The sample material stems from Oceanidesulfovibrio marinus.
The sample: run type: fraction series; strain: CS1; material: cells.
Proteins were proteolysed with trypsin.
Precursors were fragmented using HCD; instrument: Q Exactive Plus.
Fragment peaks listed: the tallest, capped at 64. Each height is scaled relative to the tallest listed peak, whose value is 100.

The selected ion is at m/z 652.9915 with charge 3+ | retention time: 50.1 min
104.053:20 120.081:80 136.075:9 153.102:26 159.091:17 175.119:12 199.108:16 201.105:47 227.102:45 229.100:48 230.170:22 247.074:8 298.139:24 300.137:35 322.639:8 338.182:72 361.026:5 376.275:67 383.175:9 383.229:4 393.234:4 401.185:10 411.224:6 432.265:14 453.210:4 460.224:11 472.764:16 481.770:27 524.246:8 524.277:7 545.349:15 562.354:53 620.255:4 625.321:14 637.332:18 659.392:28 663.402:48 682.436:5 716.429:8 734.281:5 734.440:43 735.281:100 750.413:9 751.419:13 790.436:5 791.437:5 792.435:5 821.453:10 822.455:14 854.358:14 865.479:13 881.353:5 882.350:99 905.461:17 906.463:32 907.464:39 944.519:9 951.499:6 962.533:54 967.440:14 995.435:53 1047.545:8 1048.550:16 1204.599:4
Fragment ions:
376.275 y1 +K(tmt)
562.354 y2 +W
663.402 y3 +T
734.440 y4 +A
865.479 y5 +M
962.533 y6 +P
481.770 y6++
460.224 b2 +(tmt)-DD
620.255 b3 +C(cam)
735.281 b4 +D
882.350 b5 +F
995.435 b6 +I
716.429 y4-H2O
944.519 y6-H2O
472.764 y6-H2O++
854.358 a5
967.440 a6
201.105 internal PM-CO
229.100 internal PM
300.137 internal PMA
401.185 internal PMAT
104.053 immonium M
120.081 immonium F
159.091 immonium W
230.170 whole tag
Peptide call: (tmt)-DDC(cam)DFIPMATWK(tmt) - near certain, 99%
Calculated mass: 1955.9527 Da; Error: -0.0 ppm; Intensity explained: 62%; Cleavages seen: 10 of 11; Protein's organism: Oceanidesulfovibrio marinus; Observed mass: 1955.953 Da